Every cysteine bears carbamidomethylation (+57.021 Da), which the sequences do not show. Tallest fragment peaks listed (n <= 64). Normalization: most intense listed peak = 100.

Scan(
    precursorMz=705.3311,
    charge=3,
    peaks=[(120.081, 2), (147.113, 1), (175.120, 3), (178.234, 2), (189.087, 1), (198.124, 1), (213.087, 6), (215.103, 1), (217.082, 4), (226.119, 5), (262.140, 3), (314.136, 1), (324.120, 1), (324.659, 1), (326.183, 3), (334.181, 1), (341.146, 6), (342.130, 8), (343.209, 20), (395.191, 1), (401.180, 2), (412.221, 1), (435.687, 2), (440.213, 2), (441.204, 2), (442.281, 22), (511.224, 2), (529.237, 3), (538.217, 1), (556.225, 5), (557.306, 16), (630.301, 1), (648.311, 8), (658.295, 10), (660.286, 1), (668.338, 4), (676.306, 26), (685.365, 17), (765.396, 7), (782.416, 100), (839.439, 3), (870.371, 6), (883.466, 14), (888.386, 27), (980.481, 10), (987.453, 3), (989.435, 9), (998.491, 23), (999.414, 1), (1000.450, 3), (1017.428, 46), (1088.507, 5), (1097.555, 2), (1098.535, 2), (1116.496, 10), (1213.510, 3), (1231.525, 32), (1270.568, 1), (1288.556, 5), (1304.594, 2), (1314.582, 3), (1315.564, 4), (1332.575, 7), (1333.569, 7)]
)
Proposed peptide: EDRQFPDEVDTPQDVPAR [99%]
Modified residues: none | Molecular formula: C89H136N26O34 | Residues the ladder does not order: E1-R3, P6-D7, P16-A17
Peak identities: 120.081 is immonium F | 175.120 is y1 | 198.124 is internal PQ-CO | 213.087 is internal PD | 215.103 is internal VD | 217.082 is a2 | 226.119 is internal PQ | 314.136 is internal DTP | 324.120 is internal PDE-H2O | 326.183 is y3-NH3 | 334.181 is y6-H2O 2+ | 341.146 is internal PQD | 342.130 is internal PDE | 343.209 is y3 | 401.180 is b3 | 435.687 is b7-H2O 2+ | 440.213 is internal PQDV | 442.281 is y4 | 511.224 is b4-H2O | 529.237 is b4 | 556.225 is internal PDEVD | 557.306 is y5 | 648.311 is a5 | 658.295 is b5-H2O | 668.338 is y6-NH3 | 676.306 is b5 | 685.365 is y6 | 765.396 is y7-NH3 | 782.416 is y7 | 870.371 is b7-H2O | 883.466 is y8 | 888.386 is b7 | 980.481 is y9-H2O | 989.435 is a8 | 998.491 is y9 | 999.414 is b8-H2O | 1017.428 is b8 | 1088.507 is a9 | 1097.555 is y10 | 1116.496 is b9 | 1213.510 is b10-H2O | 1231.525 is b10 | 1332.575 is b11 | 1333.569 is b11 isotope

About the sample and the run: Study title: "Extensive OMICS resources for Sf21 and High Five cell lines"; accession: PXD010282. Species in the dataset: Spodoptera frugiperda and Trichoplusia ni. Recorded for this sample: strain: High Five; material: cells; extract: tryptic peptides, high pH reversed-phase prefractionated; method: MaxQuant Andromeda peak list, HCD FTMS. Protein digestion was performed with trypsin. Fragments with a clear isotope pattern were recalculated as singly charged ions.